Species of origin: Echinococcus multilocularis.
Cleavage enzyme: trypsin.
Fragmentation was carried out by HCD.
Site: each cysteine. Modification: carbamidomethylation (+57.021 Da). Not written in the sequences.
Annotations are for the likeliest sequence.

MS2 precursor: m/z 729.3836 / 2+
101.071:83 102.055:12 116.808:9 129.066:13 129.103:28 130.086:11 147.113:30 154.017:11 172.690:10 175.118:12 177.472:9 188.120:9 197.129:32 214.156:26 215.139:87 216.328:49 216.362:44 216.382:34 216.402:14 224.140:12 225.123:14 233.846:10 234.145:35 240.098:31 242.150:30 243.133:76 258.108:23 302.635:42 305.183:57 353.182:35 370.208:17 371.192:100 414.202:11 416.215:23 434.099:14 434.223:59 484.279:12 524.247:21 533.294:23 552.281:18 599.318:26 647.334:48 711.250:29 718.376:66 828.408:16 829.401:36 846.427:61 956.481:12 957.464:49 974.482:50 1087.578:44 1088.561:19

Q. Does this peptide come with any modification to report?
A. No modification to report.

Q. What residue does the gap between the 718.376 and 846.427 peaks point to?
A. The interval measures 128.051 and matches glutamine (Q), residue mass 128.059.

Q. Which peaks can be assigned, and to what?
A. immonium Q (101.07), immonium E (102.06), y1-H2O (129.10), y1-NH3 (130.09), y1 (147.11), internal QL-CO (214.16), a2 (215.14), b2-H2O (225.12), y2 (234.15), internal EQ-H2O (240.10), internal QL (242.15), b2 (243.13), internal EQ (258.11), y3 (305.18), b3-H2O (353.18), internal QLQ (370.21), b3 (371.19), internal ANVE (414.20), y4-H2O (416.22), y4 (434.22), b4 (484.28), y5 (533.29), y11-H2O²⁺ (599.32), y6 (647.33), y7 (718.38), y8-H2O (828.41), y8-NH3 (829.40), y8 (846.43), y9-H2O (956.48), y9-NH3 (957.46), y9 (974.48), y10 (1087.58)

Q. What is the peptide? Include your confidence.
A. {"LEQLQQANVEASK": "high, 98%"}

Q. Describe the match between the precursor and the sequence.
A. theoretical_mz=729.3834; error=+0.3 ppm.

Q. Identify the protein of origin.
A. Lamin (EmuJ_000973400, A0A068YFE8), residues 321 to 333.

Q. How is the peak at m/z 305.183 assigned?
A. At m/z 305.183 the ion is y3, which denotes the last 3 residues (ASK), charge 1+.

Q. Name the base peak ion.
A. Peak at m/z 371.192, assigned b3: the first 3 residues (LEQ), charge 1+.